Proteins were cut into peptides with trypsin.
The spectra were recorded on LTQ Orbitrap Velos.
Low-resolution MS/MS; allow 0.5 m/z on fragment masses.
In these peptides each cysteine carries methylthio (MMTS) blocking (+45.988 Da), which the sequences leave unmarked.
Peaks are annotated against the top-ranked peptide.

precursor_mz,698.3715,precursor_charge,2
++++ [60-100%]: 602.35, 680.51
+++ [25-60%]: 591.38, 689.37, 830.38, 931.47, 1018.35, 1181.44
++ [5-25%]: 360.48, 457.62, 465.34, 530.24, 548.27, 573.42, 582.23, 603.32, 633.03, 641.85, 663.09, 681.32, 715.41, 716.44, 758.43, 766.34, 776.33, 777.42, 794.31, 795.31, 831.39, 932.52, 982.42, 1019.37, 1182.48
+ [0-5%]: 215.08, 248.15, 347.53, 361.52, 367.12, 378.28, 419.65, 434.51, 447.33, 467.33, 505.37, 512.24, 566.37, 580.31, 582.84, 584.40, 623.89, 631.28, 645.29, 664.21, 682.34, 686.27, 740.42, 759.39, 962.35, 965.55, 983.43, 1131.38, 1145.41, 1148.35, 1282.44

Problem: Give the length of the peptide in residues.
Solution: Residues: 13.

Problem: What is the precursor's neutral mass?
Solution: Mass (neutral) 1394.728 Da, computed as (m/z − 1.00728) × 2.

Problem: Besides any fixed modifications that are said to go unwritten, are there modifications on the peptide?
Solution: No.

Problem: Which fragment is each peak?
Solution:
y2 +TK	248.15
y5 +ASV	505.37
y6 +P	602.35
y7 +I	715.41
y8 +D	830.38
y9 +T	931.47
y10 +S	1018.35
y11 +Y	1181.44
y11(2+)	591.38
y12(2+) +T	641.85
b2 +IT	215.08
b3 +Y	378.28
b5 +ST	566.37
b7 +DI	794.31
b9 +PA	962.35
y6-18	584.40
b5-18	548.27
b7-18	776.33
a7	766.34
precursor-18(2+)	689.37
y6+i	603.32
y7+i	716.44
b7-18+i	777.42
b7+i	795.31
y8+i	831.39
y9+i	932.52
y10+i	1019.37
y11+i	1182.48

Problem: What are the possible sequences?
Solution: ITYSTDIPASVTK
Confidence: 0.99
Close rivals: none in contention

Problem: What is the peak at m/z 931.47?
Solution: The annotation at m/z 931.47 is y9, which stands for the last 9 residues (TDIPASVTK), charge 1+.

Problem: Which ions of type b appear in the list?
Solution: b2, b3, b5, b7 and b9.

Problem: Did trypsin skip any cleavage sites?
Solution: No missed cleavages.